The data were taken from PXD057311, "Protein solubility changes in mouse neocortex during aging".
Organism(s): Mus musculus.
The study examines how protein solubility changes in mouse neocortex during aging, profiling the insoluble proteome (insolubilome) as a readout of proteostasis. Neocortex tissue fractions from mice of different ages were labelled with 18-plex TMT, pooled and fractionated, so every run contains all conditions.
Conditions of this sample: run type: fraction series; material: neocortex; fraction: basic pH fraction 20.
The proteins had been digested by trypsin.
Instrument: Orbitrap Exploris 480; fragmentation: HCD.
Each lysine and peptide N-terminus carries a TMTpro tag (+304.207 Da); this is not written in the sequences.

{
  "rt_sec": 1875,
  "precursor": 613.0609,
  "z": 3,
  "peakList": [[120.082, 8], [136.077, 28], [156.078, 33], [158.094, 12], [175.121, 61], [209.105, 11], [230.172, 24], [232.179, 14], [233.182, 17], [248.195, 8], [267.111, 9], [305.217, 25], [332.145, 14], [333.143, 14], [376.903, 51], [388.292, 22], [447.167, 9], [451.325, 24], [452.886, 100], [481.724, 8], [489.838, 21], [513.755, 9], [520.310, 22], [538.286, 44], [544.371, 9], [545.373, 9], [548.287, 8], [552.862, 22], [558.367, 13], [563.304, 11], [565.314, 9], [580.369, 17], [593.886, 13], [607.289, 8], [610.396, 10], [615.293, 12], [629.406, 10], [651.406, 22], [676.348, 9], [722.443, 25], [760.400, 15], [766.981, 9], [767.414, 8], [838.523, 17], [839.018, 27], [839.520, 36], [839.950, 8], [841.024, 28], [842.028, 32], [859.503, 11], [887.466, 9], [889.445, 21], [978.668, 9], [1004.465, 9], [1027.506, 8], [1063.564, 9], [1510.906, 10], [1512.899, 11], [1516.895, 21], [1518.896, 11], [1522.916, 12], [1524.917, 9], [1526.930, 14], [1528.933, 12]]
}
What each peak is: 451.325 -> y1; 580.369 -> y2; 651.406 -> y3; 722.443 -> y4; 859.503 -> y5; 978.668 -> b3; 489.838 -> b3++; 558.367 -> b4++; 593.886 -> b5++; 629.406 -> b6++; 305.217 -> cleaved tag
Plausible peptides: {"KLQHAAEK": "90%"}
Molecular formula: C64[13C]21H144N16[15N]6O21
Calculated monoisotopic mass: 1836.1403 Da
Bond coverage: 5 of 7
From protein: Adhesion G protein-coupled receptor B1 (Adgrb1, Q3UHD1)
Location: 1500-1507
Taxon: Mus musculus
Order taken from the database: K1-Q3